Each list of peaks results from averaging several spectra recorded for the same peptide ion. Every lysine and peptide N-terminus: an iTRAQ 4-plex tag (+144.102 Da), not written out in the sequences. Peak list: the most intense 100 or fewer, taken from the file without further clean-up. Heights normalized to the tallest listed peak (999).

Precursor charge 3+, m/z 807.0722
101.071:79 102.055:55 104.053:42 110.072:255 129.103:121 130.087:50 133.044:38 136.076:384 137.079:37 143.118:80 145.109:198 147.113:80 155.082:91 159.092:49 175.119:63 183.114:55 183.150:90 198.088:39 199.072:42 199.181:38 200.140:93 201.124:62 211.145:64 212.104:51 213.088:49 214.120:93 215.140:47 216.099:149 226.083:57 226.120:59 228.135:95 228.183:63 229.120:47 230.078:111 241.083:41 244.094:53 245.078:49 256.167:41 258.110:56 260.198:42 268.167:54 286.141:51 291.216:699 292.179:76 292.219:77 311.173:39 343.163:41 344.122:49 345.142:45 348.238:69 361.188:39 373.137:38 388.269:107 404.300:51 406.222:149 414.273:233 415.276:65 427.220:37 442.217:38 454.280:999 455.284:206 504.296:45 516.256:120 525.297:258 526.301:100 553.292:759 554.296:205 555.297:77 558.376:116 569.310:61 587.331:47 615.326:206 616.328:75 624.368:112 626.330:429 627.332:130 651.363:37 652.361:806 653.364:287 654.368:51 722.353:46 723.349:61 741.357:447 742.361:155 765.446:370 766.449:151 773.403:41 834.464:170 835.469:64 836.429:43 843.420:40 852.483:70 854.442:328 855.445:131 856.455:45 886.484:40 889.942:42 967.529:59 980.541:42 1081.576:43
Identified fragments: y1 (291.216), y2 (454.280), y3 (569.310), y4 (626.330), y5 (741.357), y6 (854.442), y7 (967.529), y8 (1081.576), b1 (292.179), b2 (406.222), b3 (553.292), b4 (652.361), b5 (765.446), b6 (852.483), b7 (980.541), y5-H2O (723.349), y6-H2O (836.429), b6-H2O (834.464), a3 (525.297), a4 (624.368), internal LS-H2O (183.114), internal SQ-H2O (198.088), internal NL-CO (200.140), internal LS (201.124), internal SQ (216.099), internal EN-H2O (226.083), internal NL (228.135), internal LD (229.120), internal ND (230.078), internal EN (244.094), internal QE (258.110), internal LDG (286.141), internal DNL (343.163), internal NDN (344.122), internal SQE (345.142), internal NFV (361.188), imm(Q) (101.071), imm(E) (102.055), imm(Y) (136.076), whole tag (145.109), imm(Y)+i (137.079), y1+i (292.219), y2+i (455.284), a3+i (526.301), b3+i (554.296), b3+2i (555.297), y4+i (627.332), b4+i (653.364), b4+2i (654.368), y5+i (742.361), b5+i (766.449), b6-H2O+i (835.469), y6+i (855.445), y6+2i (856.455)
Proposed sequence: FNFVLSQENDNLLDGDYK
Est. probability: 0.99
PTMs: only the fixed ones
Formula: C103[13C]6H163N25[15N]2O35
Calculated monoisotopic mass: 2418.1947 Da
Share of listed intensity explained: 75%
Bond coverage: 15 of 17
Residues whose order the peaks leave open: E8-D10

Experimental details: Sample origin: Plasmodium falciparum. The spectra were recorded with HCD fragmentation.